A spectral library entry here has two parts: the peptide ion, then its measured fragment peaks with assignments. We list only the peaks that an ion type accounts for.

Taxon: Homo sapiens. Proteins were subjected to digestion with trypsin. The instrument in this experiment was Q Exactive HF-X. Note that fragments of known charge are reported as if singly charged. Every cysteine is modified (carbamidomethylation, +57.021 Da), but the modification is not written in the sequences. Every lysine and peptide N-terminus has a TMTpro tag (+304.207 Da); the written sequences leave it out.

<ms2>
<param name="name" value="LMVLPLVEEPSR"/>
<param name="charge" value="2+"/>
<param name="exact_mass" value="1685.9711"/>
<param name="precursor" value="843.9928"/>
<mz_array>112.087 158.092 175.119 305.214 342.177 359.204 390.304 418.299 488.247 549.340 648.409 761.494 926.495 1039.578</mz_array>
<intensity_array>127 315 1000 290 108 334 129 265 213 200 168 229 89 94</intensity_array>
<annotation>"R-NH3 immonium" "y1-NH3" "y1" "cleaved tag" "y3-NH3" "y3" "a1" "b1" "y4" "b2" "b3" "b4" "y8" "y9"</annotation>
</ms2>
Confidence: high

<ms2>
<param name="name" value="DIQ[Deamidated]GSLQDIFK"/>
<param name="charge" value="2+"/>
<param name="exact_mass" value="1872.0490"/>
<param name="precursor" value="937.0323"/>
<mz_array>120.081 242.150 244.093 305.214 357.177 420.242 451.321 505.332 533.326 598.388 662.369 711.473 719.391 788.415 806.422 826.502 891.509 919.507 954.559 955.565 1047.566 1162.594 1275.676</mz_array>
<intensity_array>177 53 54 420 56 1000 805 92 353 522 217 420 142 43 102 233 106 124 68 73 173 820 254</intensity_array>
<annotation>"F immonium" "int. LQ" "int. QD" "cleaved tag" "int. LQD" "b1" "y1" "a2" "b2" "y2" "b3" "y3" "b4" "b5-H2O" "b5" "y4" "a6" "b6" "y5" "y5 isotope" "b7" "b8" "b9"</annotation>
</ms2>
Confidence: high

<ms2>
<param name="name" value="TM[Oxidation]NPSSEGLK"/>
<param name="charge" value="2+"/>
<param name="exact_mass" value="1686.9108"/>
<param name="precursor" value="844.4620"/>
<mz_array>305.214 378.267 406.262 451.321 489.301 564.405 603.344 621.427 639.347 667.342 750.469 787.428 837.502 874.459 924.534 1003.502 1003.578 1021.587 1060.525 1067.503 1124.524 1135.629 1173.609 1218.668 1237.612 1687.923</mz_array>
<intensity_array>379 178 528 895 161 171 721 759 73 357 238 176 360 127 149 261 108 1000 186 124 108 213 314 172 74 729</intensity_array>
<annotation>"cleaved tag" "a1" "b1" "y1" "b2-CH4SO" "y2" "b3-CH4SO" "y3" "a3" "b3" "y4" "b5-CH4SO" "y5" "b6-CH4SO" "y6" "b7-CH4SO" "y7-H2O" "y7" "b8-CH4SO" "b7" "b8" "y8" "b9-CH4SO" "y9-CH4SO" "b9" "parent"</annotation>
</ms2>
Confidence: high

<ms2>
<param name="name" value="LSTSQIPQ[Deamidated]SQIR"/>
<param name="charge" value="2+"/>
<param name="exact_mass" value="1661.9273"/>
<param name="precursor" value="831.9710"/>
<mz_array>158.093 175.119 271.176 288.203 305.214 314.135 390.304 418.299 442.194 486.268 503.294 505.331 555.278 606.379 675.401 693.411 712.362 729.390 793.475 803.459 821.471 822.965 842.473 906.560 934.555 970.530 1057.566 1158.611 1245.644 1358.725 1662.935</mz_array>
<intensity_array>54 341 63 34 202 34 176 315 90 30 319 88 69 43 50 43 152 345 47 83 300 52 99 53 250 56 110 122 368 74 1000</intensity_array>
<annotation>"y1-NH3" "y1" "y2-NH3" "y2" "cleaved tag" "int. PQ[Deamidated]S" "a1" "b1" "int. PQ[Deamidated]SQ" "y4-NH3" "y4" "b2" "int. PQ[Deamidated]SQI" "b3" "b4-H2O" "b4" "y6-NH3" "y6" "a5" "b5-H2O" "b5" "parent-H2O++" "y7" "a6" "b6" "y8" "y9" "y10" "y11" "b10-NH3" "parent"</annotation>
</ms2>
Confidence: fairly high

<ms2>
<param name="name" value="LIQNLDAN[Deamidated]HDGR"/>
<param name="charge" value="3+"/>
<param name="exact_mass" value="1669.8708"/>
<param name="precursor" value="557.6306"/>
<mz_array>110.072 112.087 158.093 175.119 215.114 225.098 232.141 242.617 243.109 253.093 305.214 347.168 390.304 418.299 439.158 467.200 484.227 503.388 531.384 599.254 631.448 652.282 659.443 670.291 745.491 756.456 767.307 768.293 773.485 785.318 898.403 995.420 1012.445 1123.479</mz_array>
<intensity_array>468 30 50 115 27 48 602 103 43 99 165 111 164 1000 42 25 482 57 646 158 32 25 274 338 41 37 28 30 200 372 76 29 79 34</intensity_array>
<annotation>"H immonium" "R-NH3 immonium" "y1-NH3" "y1" "y2-NH3" "int. N[Deamidated]H-CO" "y2" "y4++" "int. QN" "int. N[Deamidated]H" "cleaved tag" "y3" "a1" "b1" "int. DAN[Deamidated]H" "y4-NH3" "y4" "a2" "b2" "y5" "a3" "y6-H2O" "b3" "y6" "a4" "b4-NH3" "y7-H2O" "y7-NH3" "b4" "y7" "y8" "y9-NH3" "y9" "y10-NH3"</annotation>
</ms2>
Confidence: high

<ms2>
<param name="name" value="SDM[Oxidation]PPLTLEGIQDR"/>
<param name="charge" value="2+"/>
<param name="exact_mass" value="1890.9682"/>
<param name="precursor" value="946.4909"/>
<mz_array>112.087 158.093 175.119 305.214 308.197 364.252 392.247 401.179 418.205 479.279 507.275 588.310 651.372 654.310 687.365 717.355 830.438 897.502 931.487 961.499 998.551 1220.664 1238.675 1700.853</mz_array>
<intensity_array>40 55 614 112 37 74 149 45 47 273 866 832 56 206 44 79 119 66 143 38 73 40 1000 122</intensity_array>
<annotation>"R-NH3 immonium" "y1-NH3" "y1" "cleaved tag" "int. PPL" "a1" "b1" "y3-NH3" "y3" "a2" "b2" "y5" "int. PPLTLE" "b3" "b4-CH4SO" "y6" "y7" "b6-CH4SO" "y8" "b6" "b7-CH4SO" "y11-H2O" "y11" "b13-NH3"</annotation>
</ms2>
Confidence: high